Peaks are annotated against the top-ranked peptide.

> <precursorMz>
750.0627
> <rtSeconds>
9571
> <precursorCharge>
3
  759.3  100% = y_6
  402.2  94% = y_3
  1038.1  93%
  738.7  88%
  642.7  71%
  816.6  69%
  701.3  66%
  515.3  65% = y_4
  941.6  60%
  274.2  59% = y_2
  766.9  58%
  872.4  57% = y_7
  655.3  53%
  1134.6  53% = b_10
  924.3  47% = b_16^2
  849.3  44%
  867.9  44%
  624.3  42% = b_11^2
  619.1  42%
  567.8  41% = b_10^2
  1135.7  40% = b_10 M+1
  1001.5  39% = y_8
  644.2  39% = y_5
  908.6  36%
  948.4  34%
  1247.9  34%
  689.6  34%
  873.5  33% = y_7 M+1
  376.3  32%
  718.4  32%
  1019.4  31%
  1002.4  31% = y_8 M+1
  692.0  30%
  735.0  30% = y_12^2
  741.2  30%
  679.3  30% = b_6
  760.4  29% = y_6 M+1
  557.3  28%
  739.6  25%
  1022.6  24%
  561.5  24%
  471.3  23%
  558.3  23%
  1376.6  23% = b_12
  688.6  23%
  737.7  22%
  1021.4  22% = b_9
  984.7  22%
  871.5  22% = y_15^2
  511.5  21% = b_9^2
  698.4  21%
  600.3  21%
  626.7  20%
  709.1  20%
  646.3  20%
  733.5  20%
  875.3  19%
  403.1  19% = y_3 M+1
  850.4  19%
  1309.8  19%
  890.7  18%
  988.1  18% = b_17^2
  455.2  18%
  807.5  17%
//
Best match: VYDETATQLLLEIDELQVR (secure)
Modified residues: none; Chemical formula: C99H162N24O35; Theoretical neutral mass: 2247.1634 Da; Error: +1.3 ppm; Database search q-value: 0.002; Precursor neutral mass: 2247.166 Da; Order taken from the database: V1-E4, T5-A6, Q8-L9, V18-R19

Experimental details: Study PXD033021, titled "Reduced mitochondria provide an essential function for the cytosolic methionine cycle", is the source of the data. Material from Paratrimastix pyriformis was analysed. Recorded for this sample: material: cells; tmt channels: differential centrifugation subcellular fractions (LOPIT). Digestion of the proteins employed trypsin. Spectra from Orbitrap Fusion, fragmentation method CID. The fragment scans are low resolution (about ±0.5 m/z).